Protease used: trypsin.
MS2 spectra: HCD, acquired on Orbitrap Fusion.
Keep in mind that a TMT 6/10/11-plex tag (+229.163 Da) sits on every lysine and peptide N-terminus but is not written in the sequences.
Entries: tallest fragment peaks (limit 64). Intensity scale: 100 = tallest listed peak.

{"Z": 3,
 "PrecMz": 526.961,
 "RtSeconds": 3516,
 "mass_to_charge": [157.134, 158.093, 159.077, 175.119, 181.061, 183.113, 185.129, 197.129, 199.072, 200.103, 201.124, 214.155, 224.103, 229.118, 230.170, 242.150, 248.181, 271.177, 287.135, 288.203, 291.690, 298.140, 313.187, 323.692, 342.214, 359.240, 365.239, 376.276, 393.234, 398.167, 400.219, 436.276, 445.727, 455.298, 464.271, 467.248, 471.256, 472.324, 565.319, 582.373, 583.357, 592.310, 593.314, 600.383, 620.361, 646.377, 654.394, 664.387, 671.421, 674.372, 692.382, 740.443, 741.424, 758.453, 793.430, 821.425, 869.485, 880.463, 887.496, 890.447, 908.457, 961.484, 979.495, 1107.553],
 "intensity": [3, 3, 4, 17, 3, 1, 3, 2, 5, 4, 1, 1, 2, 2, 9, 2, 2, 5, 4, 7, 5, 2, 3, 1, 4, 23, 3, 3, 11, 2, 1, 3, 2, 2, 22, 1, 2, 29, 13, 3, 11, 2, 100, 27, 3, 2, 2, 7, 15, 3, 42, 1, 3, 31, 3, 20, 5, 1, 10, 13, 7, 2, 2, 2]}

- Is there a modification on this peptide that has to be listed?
  No.

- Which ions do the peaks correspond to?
  - 175.119: y1
- 288.203: y2
- 359.240: y3
- 472.324: y4
- 600.383: y5
- 671.421: y6
- 758.453: y7
- 887.496: y8
- 393.234: b1
- 464.271: b2
- 593.314: b3
- 692.382: b4
- 821.425: b5
- 908.457: b6
- 979.495: b7
- 1107.553: b8
- 158.093: y1-NH3
- 271.177: y2-NH3
- 342.214: y3-NH3
- 455.298: y4-NH3
- 583.357: y5-NH3
- 654.394: y6-NH3
- 740.443: y7-H2O
- 741.424: y7-NH3
- 869.485: y8-H2O
- 674.372: b4-H2O
- 890.447: b6-H2O
- 961.484: b7-H2O
- 365.239: a1
- 436.276: a2
- 565.319: a3
- 664.387: a4
- 793.430: a5
- 880.463: a6
- 157.134: int(LA-CO)
- 159.077: int(SA)
- 185.129: int(LA)
- 200.103: int(AQ)
- 201.124: int(EV-CO)
- 214.155: int(QL-CO)
- 229.118: int(EV)
- 242.150: int(QL)
- 287.135: int(SAQ)
- 313.187: int(AQL)
- 400.219: int(SAQL)
- 230.170: whole tag

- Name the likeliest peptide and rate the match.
  YAEVESAQLAIR (99%)

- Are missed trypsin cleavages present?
  Zero.

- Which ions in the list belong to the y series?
  y1, y2, y3, y4, y5, y6, y7 and y8.